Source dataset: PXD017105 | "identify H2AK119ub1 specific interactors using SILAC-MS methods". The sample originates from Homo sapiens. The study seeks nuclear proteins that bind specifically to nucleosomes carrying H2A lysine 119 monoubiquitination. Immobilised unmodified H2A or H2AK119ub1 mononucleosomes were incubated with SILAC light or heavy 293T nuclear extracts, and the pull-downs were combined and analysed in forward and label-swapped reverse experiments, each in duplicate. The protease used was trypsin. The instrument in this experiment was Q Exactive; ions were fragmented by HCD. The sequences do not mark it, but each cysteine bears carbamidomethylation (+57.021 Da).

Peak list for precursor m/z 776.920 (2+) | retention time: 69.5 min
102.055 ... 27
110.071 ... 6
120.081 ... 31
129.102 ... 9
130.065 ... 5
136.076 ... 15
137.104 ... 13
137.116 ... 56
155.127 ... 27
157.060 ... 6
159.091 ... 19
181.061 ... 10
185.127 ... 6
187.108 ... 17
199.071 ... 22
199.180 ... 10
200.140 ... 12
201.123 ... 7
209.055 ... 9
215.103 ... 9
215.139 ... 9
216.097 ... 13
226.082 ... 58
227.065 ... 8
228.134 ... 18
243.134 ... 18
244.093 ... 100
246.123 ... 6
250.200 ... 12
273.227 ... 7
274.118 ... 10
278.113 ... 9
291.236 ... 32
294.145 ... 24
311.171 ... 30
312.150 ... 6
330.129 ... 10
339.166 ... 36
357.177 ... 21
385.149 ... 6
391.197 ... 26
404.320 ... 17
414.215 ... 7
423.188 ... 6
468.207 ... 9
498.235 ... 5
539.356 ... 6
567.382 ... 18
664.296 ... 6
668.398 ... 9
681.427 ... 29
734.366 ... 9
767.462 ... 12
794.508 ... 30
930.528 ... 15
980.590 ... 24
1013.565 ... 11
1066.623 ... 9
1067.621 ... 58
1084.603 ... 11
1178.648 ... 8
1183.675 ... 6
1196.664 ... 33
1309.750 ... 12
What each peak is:
* 155.127 = y(1) +K[+8.0142]
* 291.236 = y(2) +K[+8.0142]
* 404.320 = y(3) +L
* 567.382 = y(4) +Y
* 681.427 = y(5) +N
* 794.508 = y(6) +L
* 980.590 = y(7) +W
* 1067.621 = y(8) +S
* 1196.664 = y(9) +E
* 1309.750 = y(10) +L
* 244.093 = b(2) +EN
* 357.177 = b(3) +L
* 137.116 = y(1)-H2O
* 273.227 = y(2)-H2O
* 1178.648 = y(9)-H2O
* 226.082 = b(2)-H2O
* 227.065 = b(2)-NH3
* 339.166 = b(3)-H2O
* 468.207 = b(4)-H2O
* 102.055 = a(1)
* 216.097 = a(2)
* 200.140 = NL-CO internal
* 215.139 = LE-CO internal
* 228.134 = NL internal
* 243.134 = LE internal
* 246.123 = SW-CO internal
* 250.200 = LK[+8.0142] internal
* 274.118 = SW internal
* 278.113 = NY internal
* 391.197 = LNY internal
* 414.215 = WLN internal
* 136.076 = Imm-Y
* 159.091 = Imm-W
Putative peptide: ENLESWLNYLK[+8.0142]K[+8.0142] (confidence 0.99)
Formula: C59[13C]12H109N13[15N]4O21; Bonds covered: 10 of 11; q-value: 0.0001; Protein match: Guanine nucleotide-binding protein-like 3 (GNL3, Q9BVP2)